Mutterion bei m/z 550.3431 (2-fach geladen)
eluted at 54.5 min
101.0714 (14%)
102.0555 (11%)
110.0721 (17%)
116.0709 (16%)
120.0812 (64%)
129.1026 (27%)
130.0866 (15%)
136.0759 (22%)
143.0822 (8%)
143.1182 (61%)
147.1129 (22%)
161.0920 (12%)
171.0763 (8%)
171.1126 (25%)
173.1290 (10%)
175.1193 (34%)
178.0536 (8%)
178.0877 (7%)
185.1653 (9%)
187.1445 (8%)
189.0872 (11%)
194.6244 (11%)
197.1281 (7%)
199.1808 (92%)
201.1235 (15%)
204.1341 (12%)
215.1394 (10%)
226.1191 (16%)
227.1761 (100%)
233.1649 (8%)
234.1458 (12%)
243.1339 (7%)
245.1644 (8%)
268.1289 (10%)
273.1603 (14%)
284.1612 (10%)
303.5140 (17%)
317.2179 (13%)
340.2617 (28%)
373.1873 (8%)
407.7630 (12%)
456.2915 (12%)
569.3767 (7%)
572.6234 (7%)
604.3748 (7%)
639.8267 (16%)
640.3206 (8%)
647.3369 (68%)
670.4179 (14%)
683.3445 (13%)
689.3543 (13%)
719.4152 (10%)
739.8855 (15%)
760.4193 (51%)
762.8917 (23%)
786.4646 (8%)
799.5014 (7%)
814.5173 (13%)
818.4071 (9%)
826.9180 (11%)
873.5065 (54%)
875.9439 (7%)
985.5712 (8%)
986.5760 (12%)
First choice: LLLLGSGELGK [0.99]
Mods: none; Molecular formula: C50H90N12O15; Share of listed intensity explained: 41%; Cleavages seen: 6 of 10; Observed mass: 1098.672 Da; Residues whose order the peaks leave open: G5-E8
Ion assignments:
ion	m/z
y1	147.1129
y2	204.1341
y3	317.2179
y7	647.3369
y8	760.4193
y9	873.5065
b2	227.1761
b3	340.2617
y1-H2O	129.1026
y1-NH3	130.0866
a2	199.1808
E immonium	102.0555

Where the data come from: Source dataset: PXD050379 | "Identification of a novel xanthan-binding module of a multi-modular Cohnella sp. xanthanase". Organism of origin: Cohnella sp. Recorded for this sample: strain: 56 VKM B-36720; genome: JAZDQE000000000; material: culture supernatant (secretome); extract: in-gel tryptic digest. Protease used: trypsin. Data were collected with HCD fragmentation on Q Exactive HF.